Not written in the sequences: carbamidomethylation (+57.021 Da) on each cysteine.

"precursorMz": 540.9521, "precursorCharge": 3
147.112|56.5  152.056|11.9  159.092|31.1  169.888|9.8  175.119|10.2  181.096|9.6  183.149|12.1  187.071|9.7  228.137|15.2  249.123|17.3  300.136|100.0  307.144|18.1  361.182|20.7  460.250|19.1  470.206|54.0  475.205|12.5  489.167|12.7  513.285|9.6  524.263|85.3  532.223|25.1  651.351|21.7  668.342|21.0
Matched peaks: 147.112 (y1 +K); 307.144 (y2 +C); 470.206 (y3 +Y); 668.342 (y5 +VV); 228.137 (b2 +NL); 513.285 (b4 +RE)
Suggested sequence: NLREPLTEVVYCK - 99%
Modified residues: only the fixed ones | Elemental formula: C71H117N19O22S | Calculated mass: 1619.8341 Da | Precursor mass error: +0.2 ppm | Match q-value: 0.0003 | Protein match: Centromere/kinetochore protein zw10 homolog (czw-1, Q19642) | Position in protein: 646-658 | Taxon: Caenorhabditis elegans | Measured neutral mass: 1619.834 Da | Stretches of unproven order: N1-L2, R3-E4, P5-E8

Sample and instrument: Sample from Caenorhabditis elegans. The proteins had been digested by trypsin. MS used: Q Exactive. Processing: isotope clusters collapsed and converted to charge 1; other peaks left as measured.